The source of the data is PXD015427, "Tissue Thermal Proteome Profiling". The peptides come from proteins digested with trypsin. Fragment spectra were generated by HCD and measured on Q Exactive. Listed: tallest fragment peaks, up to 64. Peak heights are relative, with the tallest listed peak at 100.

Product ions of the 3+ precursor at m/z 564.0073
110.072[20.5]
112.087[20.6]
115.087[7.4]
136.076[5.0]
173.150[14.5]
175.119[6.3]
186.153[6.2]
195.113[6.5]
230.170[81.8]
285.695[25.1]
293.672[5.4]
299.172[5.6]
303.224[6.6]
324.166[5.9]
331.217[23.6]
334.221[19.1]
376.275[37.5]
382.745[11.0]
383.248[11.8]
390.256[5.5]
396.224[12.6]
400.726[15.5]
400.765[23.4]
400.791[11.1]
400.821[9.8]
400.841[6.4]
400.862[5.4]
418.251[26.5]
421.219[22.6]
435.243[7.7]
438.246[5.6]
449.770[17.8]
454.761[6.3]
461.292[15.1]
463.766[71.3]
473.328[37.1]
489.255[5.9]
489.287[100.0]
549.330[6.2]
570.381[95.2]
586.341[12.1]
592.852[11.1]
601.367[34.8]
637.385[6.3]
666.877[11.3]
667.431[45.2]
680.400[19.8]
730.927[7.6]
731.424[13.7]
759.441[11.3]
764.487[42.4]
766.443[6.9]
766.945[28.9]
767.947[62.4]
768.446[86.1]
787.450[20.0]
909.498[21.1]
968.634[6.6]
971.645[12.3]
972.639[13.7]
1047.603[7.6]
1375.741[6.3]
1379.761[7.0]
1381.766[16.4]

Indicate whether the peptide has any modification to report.
Yes. Present: a TMT 6/10/11-plex tag on the N-terminus and a TMT 6/10/11-plex tag on K12.

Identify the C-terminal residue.
K = lysine.

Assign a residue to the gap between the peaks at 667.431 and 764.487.
The step is 97.056; proline (P) has residue mass 97.053 and matches it.

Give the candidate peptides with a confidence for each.
(+229.16)-TSAPPSRPPPPK(+229.16)
Estimated probability: 99%
Close rivals: none

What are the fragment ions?
376.275 y1+, 473.328 y2+, 570.381 y3+, 285.695 y3++, 667.431 y4+, 334.221 y4++, 764.487 y5+, 382.745 y5++, 601.367 y9++, 680.400 y11++, 331.217 b1+, 418.251 b2+, 489.287 b3+, 586.341 b4+, 463.766 b7++, 592.852 y9-NH3++, 909.498 b7-NH3+, 454.761 b7-H2O++, 303.224 a1+, 390.256 a2+, 461.292 a3+, 195.113 PP internal, 438.246 PPSR internal, 112.087 immonium R-NH3, 230.170 tag ion

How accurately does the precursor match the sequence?
Theoretical m/z 564.0066; mass error +1.3 ppm.

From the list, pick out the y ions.
y1, y2, y3, y4, y5, y9 and y11.

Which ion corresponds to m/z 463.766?
The m/z 463.766 peak is b7++, meaning the first 7 residues (TSAPPSR), charge 2+.